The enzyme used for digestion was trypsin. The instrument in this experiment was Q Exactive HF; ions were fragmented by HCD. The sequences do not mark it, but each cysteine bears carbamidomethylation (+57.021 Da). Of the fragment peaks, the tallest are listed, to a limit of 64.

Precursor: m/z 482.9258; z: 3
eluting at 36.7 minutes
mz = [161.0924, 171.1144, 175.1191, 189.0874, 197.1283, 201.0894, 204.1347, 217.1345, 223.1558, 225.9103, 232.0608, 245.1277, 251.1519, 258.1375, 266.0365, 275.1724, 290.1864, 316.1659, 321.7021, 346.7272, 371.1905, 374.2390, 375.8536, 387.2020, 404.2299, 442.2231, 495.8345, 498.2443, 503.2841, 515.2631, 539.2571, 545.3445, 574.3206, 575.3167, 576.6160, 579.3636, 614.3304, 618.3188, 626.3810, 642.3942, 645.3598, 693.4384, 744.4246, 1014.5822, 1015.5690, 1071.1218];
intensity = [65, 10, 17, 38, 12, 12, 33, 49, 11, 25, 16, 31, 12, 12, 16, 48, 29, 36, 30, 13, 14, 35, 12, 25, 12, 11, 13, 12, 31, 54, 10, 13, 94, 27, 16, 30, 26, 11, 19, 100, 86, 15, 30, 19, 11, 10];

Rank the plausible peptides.
- STPFAAQVAAEVAGK 99%

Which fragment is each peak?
{"204.13": "y_2", "275.17": "y_3", "374.24": "y_4", "503.28": "y_5", "574.32": "y_6", "645.36": "y_7", "744.42": "y_8", "189.09": "b_2", "161.09": "a_2", "316.17": "internal-PFA", "371.19": "internal-VAAE", "387.20": "internal-PFAA", "515.26": "internal-PFAAQ", "614.33": "internal-PFAAQV"}